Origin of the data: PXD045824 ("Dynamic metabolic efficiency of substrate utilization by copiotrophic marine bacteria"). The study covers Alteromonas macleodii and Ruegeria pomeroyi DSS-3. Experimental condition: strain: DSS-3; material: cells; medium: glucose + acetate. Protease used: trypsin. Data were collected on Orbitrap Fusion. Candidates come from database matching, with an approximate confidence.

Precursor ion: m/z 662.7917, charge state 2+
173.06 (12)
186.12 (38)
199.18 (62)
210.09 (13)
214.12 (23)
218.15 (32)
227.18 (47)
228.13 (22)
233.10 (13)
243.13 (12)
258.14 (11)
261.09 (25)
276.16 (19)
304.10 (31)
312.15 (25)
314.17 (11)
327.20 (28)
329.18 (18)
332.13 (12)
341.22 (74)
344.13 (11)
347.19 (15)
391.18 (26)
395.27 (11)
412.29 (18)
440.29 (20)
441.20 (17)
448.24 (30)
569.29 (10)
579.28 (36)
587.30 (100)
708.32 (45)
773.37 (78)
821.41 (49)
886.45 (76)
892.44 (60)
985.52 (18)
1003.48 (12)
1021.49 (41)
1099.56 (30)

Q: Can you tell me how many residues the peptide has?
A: The peptide is 12 residues long.

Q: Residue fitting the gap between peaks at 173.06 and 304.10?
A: Difference 131.04, in line with methionine (M) (residue mass 131.04).

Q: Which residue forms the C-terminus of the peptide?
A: Lysine [K].

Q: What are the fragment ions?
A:
m/z 218.15: y2 +AK
m/z 347.19: y3 +E
m/z 448.24: y4 +T
m/z 579.28: y5 +M
m/z 708.32: y6 +E
m/z 821.41: y7 +L
m/z 892.44: y8 +A
m/z 1021.49: y9 +E
m/z 173.06: b2 +DG
m/z 304.10: b3 +M
m/z 329.18: y3-18
m/z 1003.48: y9-18
m/z 314.17: internal EAL
m/z 332.13: internal MEA

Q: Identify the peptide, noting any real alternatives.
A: DGMEALEMTEAK (confidence 0.99)
Probable second peptide in the scan: ILNVIGEPVDEK/2 at m/z 663.37, with b2 227.18, y2 276.16, b3 341.22, y3 391.18, b4 440.29, y5 587.30, y7 773.37, y8 886.45, y9 985.52, y10 1099.56